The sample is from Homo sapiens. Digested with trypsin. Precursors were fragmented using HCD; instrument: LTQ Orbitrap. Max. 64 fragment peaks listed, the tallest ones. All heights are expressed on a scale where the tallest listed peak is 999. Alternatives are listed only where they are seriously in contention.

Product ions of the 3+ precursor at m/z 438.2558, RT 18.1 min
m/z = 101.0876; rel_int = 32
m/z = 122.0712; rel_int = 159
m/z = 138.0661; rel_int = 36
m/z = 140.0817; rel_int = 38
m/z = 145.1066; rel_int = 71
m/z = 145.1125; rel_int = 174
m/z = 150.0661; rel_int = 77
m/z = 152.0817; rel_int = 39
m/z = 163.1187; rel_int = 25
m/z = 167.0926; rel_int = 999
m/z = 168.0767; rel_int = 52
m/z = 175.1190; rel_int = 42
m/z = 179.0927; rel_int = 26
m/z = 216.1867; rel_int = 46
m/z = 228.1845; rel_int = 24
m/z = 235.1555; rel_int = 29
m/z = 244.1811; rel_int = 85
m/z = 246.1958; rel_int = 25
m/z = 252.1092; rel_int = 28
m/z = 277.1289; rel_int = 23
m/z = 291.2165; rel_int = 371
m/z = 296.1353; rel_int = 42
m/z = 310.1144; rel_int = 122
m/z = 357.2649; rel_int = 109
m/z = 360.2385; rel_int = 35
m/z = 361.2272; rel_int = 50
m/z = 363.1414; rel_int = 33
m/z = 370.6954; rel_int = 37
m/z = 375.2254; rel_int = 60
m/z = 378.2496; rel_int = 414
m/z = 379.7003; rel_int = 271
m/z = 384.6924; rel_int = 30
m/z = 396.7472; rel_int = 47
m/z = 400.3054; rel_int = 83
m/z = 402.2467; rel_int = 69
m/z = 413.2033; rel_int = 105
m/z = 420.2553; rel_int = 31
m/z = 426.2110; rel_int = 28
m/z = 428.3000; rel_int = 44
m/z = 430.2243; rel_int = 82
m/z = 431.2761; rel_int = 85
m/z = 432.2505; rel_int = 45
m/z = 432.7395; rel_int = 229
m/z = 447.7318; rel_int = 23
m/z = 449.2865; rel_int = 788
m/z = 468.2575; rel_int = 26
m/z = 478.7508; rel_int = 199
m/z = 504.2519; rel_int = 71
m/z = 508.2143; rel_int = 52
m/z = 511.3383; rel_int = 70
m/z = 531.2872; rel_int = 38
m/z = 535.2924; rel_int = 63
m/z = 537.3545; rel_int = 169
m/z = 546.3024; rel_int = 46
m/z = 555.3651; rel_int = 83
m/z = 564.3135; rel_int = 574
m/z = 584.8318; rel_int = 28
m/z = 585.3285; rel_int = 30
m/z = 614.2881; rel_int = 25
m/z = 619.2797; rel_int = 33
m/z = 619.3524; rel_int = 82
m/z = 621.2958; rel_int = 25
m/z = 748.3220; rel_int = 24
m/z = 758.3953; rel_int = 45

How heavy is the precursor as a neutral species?
1311.746 Da, i.e. (m/z − 1.00728) × 3.

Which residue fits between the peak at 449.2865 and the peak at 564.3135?
The spacing of 115.0270 matches aspartate (D), whose residue mass is 115.0269.

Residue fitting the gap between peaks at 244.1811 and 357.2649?
The separation is 113.0838, consistent with leucine or isoleucine (L/I) at residue mass 113.0841.

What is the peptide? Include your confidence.
[+144.1021]-VLPTH[+57.0215]DASK[+144.1021]
Confidence: fairly high

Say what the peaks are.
{"y3": 449.2865, "y4": 564.3135, "y2": 378.2496, "y1": 291.2165, "y5²⁺": 379.7003, "b6²⁺": 432.7395, "y7²⁺": 478.7508, "b4-H2O": 537.3545, "H[+57.0215]D internal": 310.1144, "b2": 357.2649, "y3-H2O": 431.2761, "b1": 244.1811, "b4": 555.3651, "y6²⁺": 430.2243, "y8²⁺": 535.2924, "b5²⁺": 375.2254, "PTH[+57.0215]D internal": 508.2143, "y2-NH3": 361.2272, "y4-H2O": 546.3024, "a1": 216.1867, "y5": 758.3953, "p-H2O³⁺": 432.2505, "TH[+57.0215] internal": 296.1353, "y5-H2O²⁺": 370.6954, "y2-H2O": 360.2385, "b7²⁺": 468.2575}

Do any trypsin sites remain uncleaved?
Missed cleavages: none.